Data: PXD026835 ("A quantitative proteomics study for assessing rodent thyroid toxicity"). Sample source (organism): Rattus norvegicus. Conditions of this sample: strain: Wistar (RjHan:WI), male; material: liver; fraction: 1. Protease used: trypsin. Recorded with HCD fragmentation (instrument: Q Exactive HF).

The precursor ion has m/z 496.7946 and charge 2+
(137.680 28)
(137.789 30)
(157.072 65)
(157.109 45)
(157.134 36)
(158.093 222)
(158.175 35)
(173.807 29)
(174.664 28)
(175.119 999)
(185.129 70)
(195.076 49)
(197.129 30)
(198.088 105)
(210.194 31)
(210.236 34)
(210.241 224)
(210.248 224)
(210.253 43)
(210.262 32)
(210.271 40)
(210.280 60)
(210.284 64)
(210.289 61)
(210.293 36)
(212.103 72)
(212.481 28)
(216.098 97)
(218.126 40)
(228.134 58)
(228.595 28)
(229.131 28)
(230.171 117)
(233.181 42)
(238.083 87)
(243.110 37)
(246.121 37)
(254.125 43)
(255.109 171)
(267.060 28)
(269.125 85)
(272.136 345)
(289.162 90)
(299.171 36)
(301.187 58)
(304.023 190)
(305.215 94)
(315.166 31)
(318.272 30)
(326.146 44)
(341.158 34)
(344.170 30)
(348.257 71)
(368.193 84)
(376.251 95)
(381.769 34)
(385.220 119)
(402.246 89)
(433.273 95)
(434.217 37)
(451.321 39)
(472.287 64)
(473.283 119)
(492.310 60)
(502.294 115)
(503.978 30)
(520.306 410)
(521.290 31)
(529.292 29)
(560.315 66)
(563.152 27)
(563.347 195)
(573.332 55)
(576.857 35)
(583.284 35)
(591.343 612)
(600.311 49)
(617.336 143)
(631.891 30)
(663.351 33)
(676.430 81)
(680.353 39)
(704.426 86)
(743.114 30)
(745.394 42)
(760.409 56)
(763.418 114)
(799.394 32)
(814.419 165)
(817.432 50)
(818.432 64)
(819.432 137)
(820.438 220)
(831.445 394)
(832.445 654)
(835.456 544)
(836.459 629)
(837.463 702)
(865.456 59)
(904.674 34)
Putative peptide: [TMTpro]-AGSALNR [0.99]
PTMs: a TMTpro tag on the N-terminus; Formula: C35[13C]7H74N12[15N]2O13; Mass error: +1.1 ppm; Backbone bonds with an ion: 6 of 6; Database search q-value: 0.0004; Taxon: Rattus norvegicus; Observed mass: 991.575 Da; Order not shown by the fragments: none
Ion assignments:
- y1-H2O, 157.109
- y1-NH3, 158.093
- y1, 175.119
- int. GSA-H2O, 198.088
- int. GSA, 216.098
- y2-NH3, 272.136
- y2, 289.162
- int. ALN, 299.171
- whole tag, 305.215
- a1, 348.257
- b1, 376.251
- y3-NH3, 385.220
- y3, 402.246
- b2, 433.273
- y4, 473.283
- a3, 492.310
- b3-H2O, 502.294
- b3, 520.306
- y5, 560.315
- a4, 563.347
- b4-H2O, 573.332
- b4, 591.343
- y6-NH3, 600.311
- y6, 617.336
- a5, 676.430
- b5, 704.426